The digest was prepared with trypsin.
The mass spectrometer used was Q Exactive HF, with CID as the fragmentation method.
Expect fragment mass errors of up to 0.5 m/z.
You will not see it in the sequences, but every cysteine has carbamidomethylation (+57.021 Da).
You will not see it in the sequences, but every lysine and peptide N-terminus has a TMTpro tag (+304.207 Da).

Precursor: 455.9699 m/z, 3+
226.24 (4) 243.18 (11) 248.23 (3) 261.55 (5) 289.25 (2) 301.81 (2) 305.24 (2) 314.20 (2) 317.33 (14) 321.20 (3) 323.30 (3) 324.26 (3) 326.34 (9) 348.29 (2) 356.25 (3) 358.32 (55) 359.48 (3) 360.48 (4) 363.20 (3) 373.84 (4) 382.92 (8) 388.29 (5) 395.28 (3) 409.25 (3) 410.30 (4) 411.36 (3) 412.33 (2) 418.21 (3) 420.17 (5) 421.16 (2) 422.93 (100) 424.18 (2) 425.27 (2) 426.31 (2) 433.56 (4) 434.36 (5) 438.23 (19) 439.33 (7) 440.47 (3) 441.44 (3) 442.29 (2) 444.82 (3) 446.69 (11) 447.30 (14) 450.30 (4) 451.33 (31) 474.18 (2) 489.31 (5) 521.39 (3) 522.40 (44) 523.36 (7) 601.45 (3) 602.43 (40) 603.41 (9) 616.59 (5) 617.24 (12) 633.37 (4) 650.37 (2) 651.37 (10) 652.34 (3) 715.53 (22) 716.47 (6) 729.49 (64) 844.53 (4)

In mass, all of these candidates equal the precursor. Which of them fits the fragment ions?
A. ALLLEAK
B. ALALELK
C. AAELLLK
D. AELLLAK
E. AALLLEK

A. How many b and y ions does each candidate match? 12 for A, 4 for B, 3 for C, 5 for D and 3 for E.

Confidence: 98%
Peak identities: 326.34: y3^2+, 348.29: a1, 358.32: b4^2+, 422.93: b5^2+, 451.33: y1, 489.31: b2, 522.40: y2, 523.36: y2 M+1, 602.43: b3, 603.41: b3 M+1, 633.37: y3-H2O, 651.37: y3, 652.34: y3 M+1, 715.53: b4, 716.47: b4 M+1, 844.53: b5